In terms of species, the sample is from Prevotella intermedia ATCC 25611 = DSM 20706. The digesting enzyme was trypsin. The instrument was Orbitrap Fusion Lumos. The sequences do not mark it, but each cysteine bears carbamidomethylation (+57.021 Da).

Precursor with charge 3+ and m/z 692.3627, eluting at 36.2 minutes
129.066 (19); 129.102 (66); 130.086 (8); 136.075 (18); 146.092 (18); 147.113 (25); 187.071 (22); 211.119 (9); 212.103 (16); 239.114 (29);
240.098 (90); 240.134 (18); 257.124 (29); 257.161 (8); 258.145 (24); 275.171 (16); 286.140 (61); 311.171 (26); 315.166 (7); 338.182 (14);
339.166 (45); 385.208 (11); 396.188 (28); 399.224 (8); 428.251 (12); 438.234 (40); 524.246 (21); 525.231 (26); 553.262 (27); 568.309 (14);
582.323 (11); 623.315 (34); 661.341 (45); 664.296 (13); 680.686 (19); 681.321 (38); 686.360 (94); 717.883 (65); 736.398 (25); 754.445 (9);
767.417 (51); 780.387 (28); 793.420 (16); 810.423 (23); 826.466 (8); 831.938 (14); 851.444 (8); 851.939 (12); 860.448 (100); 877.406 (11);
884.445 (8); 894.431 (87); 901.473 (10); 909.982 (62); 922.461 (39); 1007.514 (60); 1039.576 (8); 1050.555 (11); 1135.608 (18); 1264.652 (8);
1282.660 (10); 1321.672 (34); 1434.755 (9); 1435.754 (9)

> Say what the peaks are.
  147.11 y1
  275.17 y2
  438.23 y3
  553.26 y4
  681.32 y5
  780.39 y6
  894.43 y7
  1007.51 y8
  1135.61 y9
  568.31 y9^2
  1264.65 y10
  1321.67 y11
  661.34 y11^2
  1434.76 y12
  717.88 y12^2
  767.42 y13^2
  831.94 y14^2
  860.45 y15^2
  909.98 y16^2
  257.12 b2
  129.10 y1-18
  130.09 y1-17
  257.16 y2-18
  258.15 y2-17
  664.30 y5-17
  877.41 y7-17
  851.44 y15-18^2
  851.94 y15-17^2
  901.47 y16-17^2
  239.11 b2-18
  240.10 b2-17
  338.18 b3-18
  339.17 b3-17
  396.19 b4-17
  524.25 b5-18
  525.23 b5-17
  623.32 b6-18
  736.40 b7-18
  793.42 b8-18
  922.46 b9-18
  1050.56 b10-18
  582.32 b11-18^2
  810.42 b15-18^2
  686.36 parent-18^3
  187.07 int(GE)
  286.14 int(VGE)
  315.17 int(GEK)
  385.21 int(VGEV)
  399.22 int(GEVL)
  428.25 int(LGEK)
  136.08 Y immonium
  1435.75 y12+i

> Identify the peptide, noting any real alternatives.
{"QQVGEVLGEKINVQDYQK": "confident"}

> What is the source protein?
Peptidylprolyl isomerase (CUC04_10135, A0A2G9ID54), residues 43 to 60; the same sequence is also encoded elsewhere (other genes: 12).

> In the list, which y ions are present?
y1, y2, y3, y4, y5, y6, y7, y8, y9, y10, y11, y12, y13, y14, y15 and y16.

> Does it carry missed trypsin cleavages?
The missed-cleavage count is 1, with no cut after K10.

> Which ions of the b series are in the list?
b2.